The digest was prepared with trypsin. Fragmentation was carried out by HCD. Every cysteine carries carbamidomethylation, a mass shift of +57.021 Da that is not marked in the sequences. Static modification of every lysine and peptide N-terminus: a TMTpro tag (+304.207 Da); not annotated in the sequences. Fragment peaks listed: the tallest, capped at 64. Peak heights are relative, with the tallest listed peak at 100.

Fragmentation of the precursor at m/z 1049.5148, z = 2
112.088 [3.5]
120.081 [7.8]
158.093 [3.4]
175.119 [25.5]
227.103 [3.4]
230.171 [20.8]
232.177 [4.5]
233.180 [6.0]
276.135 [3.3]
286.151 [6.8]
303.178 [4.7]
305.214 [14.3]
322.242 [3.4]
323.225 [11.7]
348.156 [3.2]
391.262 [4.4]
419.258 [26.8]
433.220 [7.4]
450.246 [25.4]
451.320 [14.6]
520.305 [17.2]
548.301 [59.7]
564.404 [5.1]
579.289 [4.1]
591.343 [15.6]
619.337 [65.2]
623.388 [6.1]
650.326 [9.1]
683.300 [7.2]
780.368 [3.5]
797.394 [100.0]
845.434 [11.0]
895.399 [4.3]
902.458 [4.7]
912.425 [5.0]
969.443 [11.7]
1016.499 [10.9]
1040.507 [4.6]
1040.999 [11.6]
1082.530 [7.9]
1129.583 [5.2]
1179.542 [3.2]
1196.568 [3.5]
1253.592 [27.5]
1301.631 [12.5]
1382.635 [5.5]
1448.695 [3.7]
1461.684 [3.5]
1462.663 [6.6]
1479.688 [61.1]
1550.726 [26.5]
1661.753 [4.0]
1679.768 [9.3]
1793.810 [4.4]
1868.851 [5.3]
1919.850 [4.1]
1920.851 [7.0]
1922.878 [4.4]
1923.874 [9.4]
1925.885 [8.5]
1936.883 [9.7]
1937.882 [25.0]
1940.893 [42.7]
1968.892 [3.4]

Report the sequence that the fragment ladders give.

The precursor, m/z 1049.5148 with charge state 2+, has neutral mass 2097.015 Da.

y series, C-terminal end first, starting from the mass of water plus a proton (19.018):
y1 175.119: +156.101 = R
y2 303.178: +128.059 = Q
y3 450.246: +147.068 = F
y4 579.289: +129.043 = E
y5 650.326: +71.037 = A
y6 797.394: +147.068 = F
y7 912.425: +115.031 = D
y8 969.443: +57.018 = G
y9 1082.530: +113.087 = L/I
y10 1196.568: +114.038 = N
y11 1253.592: +57.024 = G
y12 1382.635: +129.043 = E
y13 1479.688: +97.053 = P
y14 1550.726: +71.038 = A
y15 1679.768: +129.042 = E
Gap between the last y ion and the whole peptide (MH+): 418.25 = N with the terminal +304.21

In the b series, reading runs from the N-terminus and begins at a proton (1.007):
b1 419.258: +418.251 = N with the terminal +304.21
b2 548.301: +129.043 = E
b3 619.337: +71.036 = A
b5 845.434: +226.097 = a gap that could be E + P
b6 902.458: +57.024 = G
b7 1016.499: +114.041 = N
b8 1129.583: +113.084 = L/I
b10 1301.631: +172.048 = a gap that could be D + G
b11 1448.695: +147.064 = F

Spectrum assigned to NEAPEGNLGDFAEFQR (calc. 2097.009 Da). Telling L from I takes more than these masses.

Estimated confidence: 99%
Ions assigned:
- 112.088: imm R-17
- 120.081: imm F
- 158.093: y1-17
- 175.119: y1
- 227.103: internal PE
- 276.135: internal FQ
- 286.151: y2-17
- 303.178: y2
- 305.214: cleaved tag
- 348.156: internal FAE
- 391.262: a1
- 419.258: b1
- 433.220: y3-17
- 450.246: y3
- 520.305: a2
- 548.301: b2
- 579.289: y4
- 591.343: a3
- 619.337: b3
- 650.326: y5
- 780.368: y6-17
- 797.394: y6
- 845.434: b5
- 895.399: y7-17
- 902.458: b6
- 912.425: y7
- 969.443: y8
- 1016.499: b7
- 1040.507: prec-18^2+
- 1040.999: prec-17^2+
- 1082.530: y9
- 1129.583: b8
- 1179.542: y10-17
- 1196.568: y10
- 1253.592: y11
- 1301.631: b10
- 1382.635: y12
- 1448.695: b11
- 1461.684: y13-18
- 1462.663: y13-17
- 1479.688: y13
- 1550.726: y14
- 1661.753: y15-18
- 1679.768: y15